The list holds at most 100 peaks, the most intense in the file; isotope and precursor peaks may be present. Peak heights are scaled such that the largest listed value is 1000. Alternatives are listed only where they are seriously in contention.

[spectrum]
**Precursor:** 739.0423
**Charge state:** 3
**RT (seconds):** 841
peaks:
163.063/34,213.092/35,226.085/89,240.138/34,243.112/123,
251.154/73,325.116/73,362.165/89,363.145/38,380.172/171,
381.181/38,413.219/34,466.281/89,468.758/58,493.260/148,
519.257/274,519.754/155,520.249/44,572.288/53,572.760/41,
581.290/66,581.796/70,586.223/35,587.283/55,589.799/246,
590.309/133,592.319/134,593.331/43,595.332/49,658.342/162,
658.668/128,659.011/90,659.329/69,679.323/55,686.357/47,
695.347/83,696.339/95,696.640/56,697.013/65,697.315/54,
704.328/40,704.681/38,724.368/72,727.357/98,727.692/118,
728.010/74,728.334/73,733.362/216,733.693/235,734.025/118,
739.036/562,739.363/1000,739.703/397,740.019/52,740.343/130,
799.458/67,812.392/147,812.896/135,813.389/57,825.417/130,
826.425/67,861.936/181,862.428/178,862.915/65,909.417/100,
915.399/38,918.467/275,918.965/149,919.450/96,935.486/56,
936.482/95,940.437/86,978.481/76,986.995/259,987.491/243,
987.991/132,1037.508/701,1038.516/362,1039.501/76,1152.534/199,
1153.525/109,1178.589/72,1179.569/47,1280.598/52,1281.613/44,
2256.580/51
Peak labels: 466.28 = y3 +YRK, 595.33 = y4 +E, 724.37 = y5 +E, 825.42 = y6 +T, 413.22 = y6++, 940.44 = y7 +D, 1037.51 = y8 +P, 519.26 = y8++, 1152.53 = y9 +D, 1280.60 = y10 +K, 812.39 = y13++ +SQQ, 861.94 = y14++ +V, 918.47 = y15++ +L, 987.00 = y16++ +H, 243.11 = b2 +NQ, 380.17 = b3 +H, 493.26 = b4 +L, 592.32 = b5 +V, 935.49 = b8 +SQQ, 1178.59 = b10 +KD, 589.80 = b10++, 696.34 = y11-NH3++, 978.48 = y16-NH3++, 226.09 = b2-NH3, 362.17 = b3-H2O, 363.15 = b3-NH3, 581.29 = b10-NH3++, 733.36 = p-NH3+++, 739.04 = p+++, 251.15 = int(HL), 519.75 = y8++ iso1, 581.80 = b10-NH3++ iso1, 733.69 = p-NH3+++ iso1, 734.03 = p-NH3+++ iso2, 812.90 = y13++ iso1, 826.43 = y6 iso1, 918.97 = y15++ iso1, 987.49 = y16++ iso1, 987.99 = y16++ iso2, 1038.52 = y8 iso1
Rank 1: NQHLVSQQKDPDTEEYRK (prob. 0.99)
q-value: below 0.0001; Neutral mass: 2214.105 Da

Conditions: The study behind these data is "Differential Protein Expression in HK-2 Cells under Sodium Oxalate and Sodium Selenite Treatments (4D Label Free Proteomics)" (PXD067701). The sample was obtained from Homo sapiens. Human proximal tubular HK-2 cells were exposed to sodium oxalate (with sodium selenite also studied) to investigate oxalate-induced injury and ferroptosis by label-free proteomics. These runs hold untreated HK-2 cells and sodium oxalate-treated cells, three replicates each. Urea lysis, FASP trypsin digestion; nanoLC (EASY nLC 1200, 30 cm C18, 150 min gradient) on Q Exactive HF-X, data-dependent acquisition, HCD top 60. Enzyme used for proteolysis: trypsin. These are HCD spectra.